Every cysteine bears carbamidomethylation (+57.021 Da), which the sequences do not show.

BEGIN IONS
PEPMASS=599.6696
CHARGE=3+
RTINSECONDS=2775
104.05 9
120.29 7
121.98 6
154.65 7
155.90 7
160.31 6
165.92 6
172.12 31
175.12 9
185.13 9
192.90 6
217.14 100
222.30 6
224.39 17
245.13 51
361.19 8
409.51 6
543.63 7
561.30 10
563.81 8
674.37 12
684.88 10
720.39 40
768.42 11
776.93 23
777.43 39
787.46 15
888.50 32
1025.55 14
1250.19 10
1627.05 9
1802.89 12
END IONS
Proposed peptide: MLLAELTHTLLSLGER
Assignment confidence: high
Modified residues: none; Molecular formula: C79H137N21O24S; Calculated mass: 1795.9866 Da; Error: +0.2 ppm; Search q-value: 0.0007; Source protein: Myosin light chain alkali (G8XWV3); Position in protein: 102-117; Residues the ladder does not order: M1-L2, E5-L6, T7-H8, S12-L13, G14-E15
Ions assigned: 104.05 = immonium M, 175.12 = y1, 185.13 = int. LA, 217.14 = a2, 245.13 = b2, 361.19 = y3, 561.30 = y5, 563.81 = y10++, 674.37 = y6, 684.88 = y12++, 720.39 = y13++, 768.42 = y14-NH3++, 776.93 = y14++, 777.43 = y14++ 13C, 787.46 = y7, 888.50 = y8

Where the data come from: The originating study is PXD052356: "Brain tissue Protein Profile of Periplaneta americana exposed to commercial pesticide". Taxonomy: Periplaneta americana. Conditions of this sample: material: brain tissue; treatment: commercial pesticide (Laxman Rekha). Digested with trypsin. Fragmentation: HCD; instrument: Q Exactive.